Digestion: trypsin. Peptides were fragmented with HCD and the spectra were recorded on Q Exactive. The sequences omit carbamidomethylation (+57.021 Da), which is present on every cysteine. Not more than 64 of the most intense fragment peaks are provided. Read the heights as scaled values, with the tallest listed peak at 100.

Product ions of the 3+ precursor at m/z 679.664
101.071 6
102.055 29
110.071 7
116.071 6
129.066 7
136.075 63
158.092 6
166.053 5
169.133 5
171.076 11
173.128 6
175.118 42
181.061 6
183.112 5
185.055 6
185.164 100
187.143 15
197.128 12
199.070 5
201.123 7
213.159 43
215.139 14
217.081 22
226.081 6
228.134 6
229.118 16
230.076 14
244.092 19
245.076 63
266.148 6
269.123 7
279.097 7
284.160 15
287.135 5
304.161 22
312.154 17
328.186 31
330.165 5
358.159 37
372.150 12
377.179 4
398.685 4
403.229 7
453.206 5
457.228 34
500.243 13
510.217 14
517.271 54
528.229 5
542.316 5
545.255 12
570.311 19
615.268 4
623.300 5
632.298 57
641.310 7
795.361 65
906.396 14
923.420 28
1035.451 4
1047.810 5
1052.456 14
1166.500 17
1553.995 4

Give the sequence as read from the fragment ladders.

The precursor, m/z 679.664 with charge state 3+, has neutral mass 2035.970 Da.

y ions: C-terminus first, starting mass water plus a proton (19.018):
y1 175.118: +156.100 = R
y2 304.161: +129.043 = E
y3 403.229: +99.068 = V
y4 517.271: +114.042 = N
y5 632.298: +115.027 = D
y6 795.361: +163.063 = Y
y7 923.420: +128.059 = Q
y8 1052.456: +129.036 = E
y9 1166.500: +114.044 = N
From: last y ion; to: whole peptide (MH+); difference: 870.48 = an unassigned stretch

From a start of one proton (1.007), the b ions read from the N-terminal end:
b2 213.159: +212.152 = maybe L/I + V; order not shown
b3 328.186: +115.027 = D
b4 457.228: +129.042 = E
b5 570.311: +113.083 = L/I

From b 570.311, y 1166.500 and the neutral mass: 301.17 = an unassigned stretch

These singly charged ions give only part of the sequence: {212.152}DEL{301.17}NEQYDNVER. L = Leu or Ile.

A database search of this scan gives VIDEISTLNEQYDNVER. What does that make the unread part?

VI weighs 212.152, for the gap of 212.152.
STL weighs 301.164, for the gap of 301.17.
Its calculated mass is 2035.970 Da, and the precursor gives 2035.970.

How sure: very high
Peaks accounted for:
101.07	imm(Q)
102.06	imm(E)
136.08	imm(Y)
158.09	y_1-NH3
173.13	internal-IS-CO
175.12	y_1
183.11	internal-IS-H2O
185.16	a_2
187.14	internal-TL-CO
197.13	internal-TL-H2O
201.12	internal-IS
213.16	b_2
215.14	internal-TL
217.08	internal-DE-CO
226.08	internal-NE-H2O
228.13	internal-LN
229.12	internal-ID
230.08	internal-DN
244.09	internal-NE
245.08	internal-DE
279.10	internal-YD
287.14	y_2-NH3
304.16	y_2
312.15	internal-EIS-H2O
328.19	b_3
330.17	internal-EIS
358.16	internal-IDE
372.15	internal-NEQ
403.23	y_3
453.21	y_7-H2O^2
457.23	b_4
500.24	y_4-NH3
517.27	y_4
542.32	a_5
570.31	b_5
615.27	y_5-NH3
632.30	y_5
795.36	y_6
906.40	y_7-NH3
923.42	y_7
1052.46	y_8
1166.50	y_9